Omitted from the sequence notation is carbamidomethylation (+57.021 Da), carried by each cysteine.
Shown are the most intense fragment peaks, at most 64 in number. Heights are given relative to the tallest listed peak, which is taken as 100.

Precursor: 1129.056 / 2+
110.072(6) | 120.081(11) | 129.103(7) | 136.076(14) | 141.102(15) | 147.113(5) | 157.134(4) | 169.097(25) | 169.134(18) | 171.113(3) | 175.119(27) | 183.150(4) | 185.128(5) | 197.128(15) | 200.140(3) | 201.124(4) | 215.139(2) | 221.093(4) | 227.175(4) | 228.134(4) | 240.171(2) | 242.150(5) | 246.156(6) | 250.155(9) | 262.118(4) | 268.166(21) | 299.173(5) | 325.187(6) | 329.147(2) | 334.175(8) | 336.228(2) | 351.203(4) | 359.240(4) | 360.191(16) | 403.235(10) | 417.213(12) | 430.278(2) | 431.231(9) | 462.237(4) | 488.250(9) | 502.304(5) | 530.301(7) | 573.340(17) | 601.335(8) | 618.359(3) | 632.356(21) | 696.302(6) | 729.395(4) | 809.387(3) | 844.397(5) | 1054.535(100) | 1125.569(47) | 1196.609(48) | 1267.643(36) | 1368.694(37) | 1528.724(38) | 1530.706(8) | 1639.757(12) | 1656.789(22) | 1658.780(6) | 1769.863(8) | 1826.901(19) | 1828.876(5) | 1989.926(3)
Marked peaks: 175.119 (y1) | 246.156 (y2) | 359.240 (y3) | 430.278 (y4) | 632.356 (y6) | 844.397 (y8) | 1054.535 (y10) | 1125.569 (y11) | 1196.609 (y12) | 1267.643 (y13) | 1368.694 (y14) | 1656.789 (y16) | 1769.863 (y17) | 1826.901 (y18) | 169.097 (b2) | 268.166 (b3) | 431.231 (b4) | 488.250 (b5) | 601.335 (b6) | 729.395 (b7) | 1639.757 (y16-NH3) | 250.155 (b3-H2O) | 141.102 (a2) | 240.171 (a3) | 403.235 (a4) | 573.340 (a6) | 157.134 (int AL-CO) | 169.134 (int PV-CO) | 171.113 (int GL) | 185.128 (int AL) | 197.128 (int PV) | 221.093 (int YG) | 242.150 (int LQ) | 299.173 (int GLQ) | 334.175 (int YGL) | 360.191 (int PVY) | 417.213 (int PVYG) | 462.237 (int YGLQ) | 530.301 (int PVYGL) | 136.076 (immonium Y)
Assignment: APVYGLQCTAAAPLDD[Dehydrated]MAALAR (prob. 45%); else APVYGLQCTAAAPLD[Dehydrated]DMAALAR (prob. 45%)
The peaks do not settle the modification site.

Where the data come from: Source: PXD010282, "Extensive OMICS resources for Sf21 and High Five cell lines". Species listed for the study: Spodoptera frugiperda and Trichoplusia ni. Sample conditions: strain: Sf21; material: cells; extract: tryptic peptides, high pH reversed-phase prefractionated; method: MaxQuant Andromeda peak list, HCD FTMS. Digestion of the proteins employed trypsin. Charge deconvolution was applied to those fragments whose charge was readable.